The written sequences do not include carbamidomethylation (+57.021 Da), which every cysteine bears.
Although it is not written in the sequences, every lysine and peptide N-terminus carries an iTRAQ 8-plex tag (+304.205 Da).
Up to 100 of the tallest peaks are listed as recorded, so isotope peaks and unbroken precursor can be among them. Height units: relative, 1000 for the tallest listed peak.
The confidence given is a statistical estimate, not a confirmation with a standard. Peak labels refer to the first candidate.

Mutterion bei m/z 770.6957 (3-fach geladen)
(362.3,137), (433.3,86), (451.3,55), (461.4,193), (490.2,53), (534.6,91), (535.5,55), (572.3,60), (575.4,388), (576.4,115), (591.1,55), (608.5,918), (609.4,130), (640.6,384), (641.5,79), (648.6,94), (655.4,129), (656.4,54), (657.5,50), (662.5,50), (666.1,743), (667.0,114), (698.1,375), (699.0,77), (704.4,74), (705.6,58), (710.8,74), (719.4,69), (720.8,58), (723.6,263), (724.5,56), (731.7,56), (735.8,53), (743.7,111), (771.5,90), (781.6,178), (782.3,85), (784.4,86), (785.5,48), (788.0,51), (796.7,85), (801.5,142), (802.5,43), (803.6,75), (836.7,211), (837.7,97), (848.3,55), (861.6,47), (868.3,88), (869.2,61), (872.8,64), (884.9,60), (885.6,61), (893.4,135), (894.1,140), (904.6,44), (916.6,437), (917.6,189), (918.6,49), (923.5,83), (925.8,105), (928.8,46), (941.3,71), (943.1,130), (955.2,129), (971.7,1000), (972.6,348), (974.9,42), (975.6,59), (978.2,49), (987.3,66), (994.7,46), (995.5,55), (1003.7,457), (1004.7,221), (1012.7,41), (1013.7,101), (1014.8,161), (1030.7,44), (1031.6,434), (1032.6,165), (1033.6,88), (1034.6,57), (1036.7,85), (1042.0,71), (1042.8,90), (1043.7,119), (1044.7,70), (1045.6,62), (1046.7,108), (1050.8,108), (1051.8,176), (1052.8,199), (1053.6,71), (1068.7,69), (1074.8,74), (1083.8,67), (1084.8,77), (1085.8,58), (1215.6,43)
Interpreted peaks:
* 572.3 = y4
* 719.4 = y5 +M(+15.99)
* 848.3 = y6 +E
* 640.6 = y9^2+ +FQR
* 698.1 = y10^2+ +D
* 868.3 = y13^2+ +PED
* 925.8 = y14^2+ +N
* 362.3 = b1 +G
* 461.4 = b2 +V
* 575.4 = b3 +N
* 801.5 = b5 +PE
* 916.6 = b6 +D
* 1031.6 = b7 +D
* 796.7 = b11^2+
* 784.4 = b5-NH3
* 433.3 = a2
* 576.4 = b3 M+1
* 785.5 = b5-NH3 M+1
* 802.5 = b5 M+1
* 917.6 = b6 M+1
* 1032.6 = b7 M+1
Suggested sequence: GVNPEDDFQREM(+15.99)SFYR
Est. probability: 99%
Elemental formula: C93[13C]7H148N27[15N]O33S
Share of listed intensity explained: 27%
Backbone bonds with an ion: 9 of 15
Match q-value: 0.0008
Protein match: EBNA1 binding protein 2 (Ebna1bp2, M0RDZ0)
Observed mass: 2309.065 Da

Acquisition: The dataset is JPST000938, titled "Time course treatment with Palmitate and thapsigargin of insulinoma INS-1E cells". The sample is from Rattus rattus. Digestion was done with trypsin. For these measurements the instrument was LTQ Orbitrap Velos and fragmentation was done by CID. The fragment scans are low resolution (about ±0.5 m/z).